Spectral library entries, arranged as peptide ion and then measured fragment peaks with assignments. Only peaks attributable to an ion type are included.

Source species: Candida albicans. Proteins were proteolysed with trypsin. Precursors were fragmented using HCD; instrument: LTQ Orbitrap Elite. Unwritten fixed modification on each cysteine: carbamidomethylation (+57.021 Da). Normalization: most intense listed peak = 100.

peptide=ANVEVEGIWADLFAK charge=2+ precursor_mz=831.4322
1377.706; 9 (y12+)
1248.671; 15 (y11+)
1149.604; 17 (y10+)
1020.557; 22 (y9+)
850.452; 20 (y7+)
593.332; 9 (y5+)
486.235; 7 (internal EGIW)
478.303; 15 (y4+)
414.201; 17 (b4+)
399.226; 6 (internal VEGI)
397.173; 11 (b4-NH3+)
386.206; 7 (a4+)
373.151; 11 (internal WAD)
365.220; 12 (y3+)
343.162; 6 (internal NVE)
300.158; 11 (internal EGI)
285.158; 34 (b3+)
257.162; 7 (a3+)
218.152; 14 (y2+)
201.125; 27 (y2-NH3+)
200.142; 7 (y2-H2O+)
186.089; 100 (b2+)
169.062; 13 (b2-NH3+)
159.092; 19 (Imm-W)
158.093; 7 (a2+)
147.114; 27 (y1+)
130.087; 17 (y1-NH3+)
129.103; 34 (y1-H2O+)
120.082; 75 (Imm-F)
102.056; 13 (Imm-E)
Certainty: almost certain, 99%

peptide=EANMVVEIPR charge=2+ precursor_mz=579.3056
843.481; 21 (y7+)
712.439; 63 (y6+)
613.371; 100 (y5+)
514.302; 34 (y4+)
446.175; 7 (b4+)
428.164; 11 (b4-H2O+)
385.258; 25 (y3+)
345.161; 7 (internal NMV)
315.131; 40 (b3+)
297.121; 61 (b3-H2O+)
272.173; 32 (y2+)
255.147; 30 (y2-NH3+)
201.088; 15 (b2+)
183.078; 18 (b2-H2O+)
175.120; 29 (y1+)
173.093; 23 (a2+)
104.054; 9 (Imm-M)
102.056; 17 (a1+)
Certainty: almost certain, 99%

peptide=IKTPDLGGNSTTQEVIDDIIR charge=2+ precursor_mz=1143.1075
1942.989; 61 (y18+)
1730.922; 36 (y16+)
1617.821; 79 (y15+)
1389.740; 39 (y12+)
1302.696; 29 (y11+)
1201.650; 30 (y10+)
1134.604; 63 (prec-NH3++)
1100.600; 23 (y9+)
1086.566; 19 (y20++)
1083.573; 14 (y9-NH3+)
1022.519; 49 (y19++)
1014.011; 12 (y19-NH3++)
1013.522; 15 (y19-H2O++)
971.996; 100 (y18++)
963.479; 20 (y18-NH3++)
744.433; 36 (y6+)
668.398; 16 (b6+)
631.349; 40 (y5+)
537.312; 10 (b5-H2O+)
516.318; 74 (y4+)
427.221; 18 (internal TPDL)
401.290; 61 (y3+)
343.237; 50 (b3+)
326.173; 32 (internal PDL)
314.139; 22 (internal TPD)
288.206; 19 (y2+)
242.188; 61 (b2+)
228.137; 22 (internal LGG)
227.177; 12 (internal II)
213.162; 26 (internal VI)
213.089; 46 (internal PD)
185.167; 17 (internal VI-CO)
185.094; 15 (internal PD-CO)
175.120; 86 (y1+)
171.114; 10 (internal LG)
101.072; 10 (Imm-Q)
Certainty: almost certain, 99%

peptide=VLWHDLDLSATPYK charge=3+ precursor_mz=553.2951
879.438; 18 (b7+)
666.349; 25 (y6+)
579.320; 9 (y5+)
508.280; 13 (y4+)
481.207; 22 (internal HDLD)
439.175; 7 (internal WHD)
407.233; 48 (y3+)
310.179; 13 (y2+)
213.161; 17 (b2+)
185.166; 46 (a2+)
159.093; 100 (Imm-W)
147.114; 47 (y1+)
136.077; 94 (Imm-Y)
130.087; 26 (y1-NH3+)
129.103; 48 (y1-H2O+)
110.072; 66 (Imm-H)
Certainty: almost certain, 99%